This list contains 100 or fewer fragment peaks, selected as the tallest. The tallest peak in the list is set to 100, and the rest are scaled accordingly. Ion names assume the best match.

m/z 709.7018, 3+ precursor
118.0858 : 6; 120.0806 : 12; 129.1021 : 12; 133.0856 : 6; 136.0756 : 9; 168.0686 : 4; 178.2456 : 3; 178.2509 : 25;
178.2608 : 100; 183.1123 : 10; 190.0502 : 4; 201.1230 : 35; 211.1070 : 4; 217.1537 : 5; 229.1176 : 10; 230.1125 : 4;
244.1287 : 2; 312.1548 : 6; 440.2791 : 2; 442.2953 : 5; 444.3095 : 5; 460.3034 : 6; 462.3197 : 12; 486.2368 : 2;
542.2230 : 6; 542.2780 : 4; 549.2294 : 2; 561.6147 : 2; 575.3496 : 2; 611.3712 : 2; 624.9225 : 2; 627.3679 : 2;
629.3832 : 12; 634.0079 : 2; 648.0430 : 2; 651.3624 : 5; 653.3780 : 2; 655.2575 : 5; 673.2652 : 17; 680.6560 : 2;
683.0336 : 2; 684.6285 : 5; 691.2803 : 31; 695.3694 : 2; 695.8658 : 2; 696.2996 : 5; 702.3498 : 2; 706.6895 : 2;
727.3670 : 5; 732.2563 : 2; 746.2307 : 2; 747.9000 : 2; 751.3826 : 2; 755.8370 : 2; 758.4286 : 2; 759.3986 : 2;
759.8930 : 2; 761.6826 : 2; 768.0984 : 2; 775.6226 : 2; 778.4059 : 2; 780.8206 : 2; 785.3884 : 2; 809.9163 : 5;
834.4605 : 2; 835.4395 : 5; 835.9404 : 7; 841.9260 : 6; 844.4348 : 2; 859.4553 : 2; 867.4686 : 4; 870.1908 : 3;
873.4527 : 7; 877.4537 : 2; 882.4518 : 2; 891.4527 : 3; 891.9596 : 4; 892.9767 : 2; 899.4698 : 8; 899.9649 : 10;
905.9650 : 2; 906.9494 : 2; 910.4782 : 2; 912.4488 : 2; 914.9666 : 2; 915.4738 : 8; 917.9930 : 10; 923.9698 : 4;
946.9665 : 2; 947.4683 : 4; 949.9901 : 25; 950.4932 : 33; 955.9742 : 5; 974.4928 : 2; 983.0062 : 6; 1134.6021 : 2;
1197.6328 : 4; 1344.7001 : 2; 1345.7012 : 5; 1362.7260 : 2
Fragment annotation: 118.09 y1+; 120.08 immonium F; 201.12 a2+; 211.11 b2-H2O+; 217.15 y2+; 229.12 b2+; 312.15 b3-H2O+; 486.24 b8-H2O++; 778.41 y13++; 835.44 y14++; 835.94 y14++ isotope; 867.47 y15-CH4SO++; 873.45 b15-H2O++; 882.45 b15++; 899.47 y15++; 899.96 y15++ isotope; 912.45 y8+; 917.99 y16-CH4SO++; 946.97 b16-H2O++; 947.47 b16-NH3++; 949.99 y16++; 950.49 y16++ isotope; 955.97 b16++; 1197.63 b10-H2O+; 1344.70 b11-H2O+; 1345.70 b11-NH3+; 1362.73 b11+
ID: EVTQNNFRLLFKGSEM(+15.99)VV - firm
Mods: oxidation on M16
Chemical formula: C94H151N25O29S
Calculated mass: 2126.0830 Da
Matched intensity: 34%
Backbone bonds with an ion: 9 of 17
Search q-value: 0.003
Organism: Homo sapiens
Neutral mass: 2126.084 Da

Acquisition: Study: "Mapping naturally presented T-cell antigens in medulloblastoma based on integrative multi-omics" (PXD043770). Sample from Homo sapiens. Experimental condition: material: brain tumor tissue; clinical group: medulloblastoma; extract: HLA class II immunoprecipitation (Tü39 and L243). No protease was used to prepare these peptides. The instrument was Orbitrap Fusion Lumos, and the fragmentation method was HCD.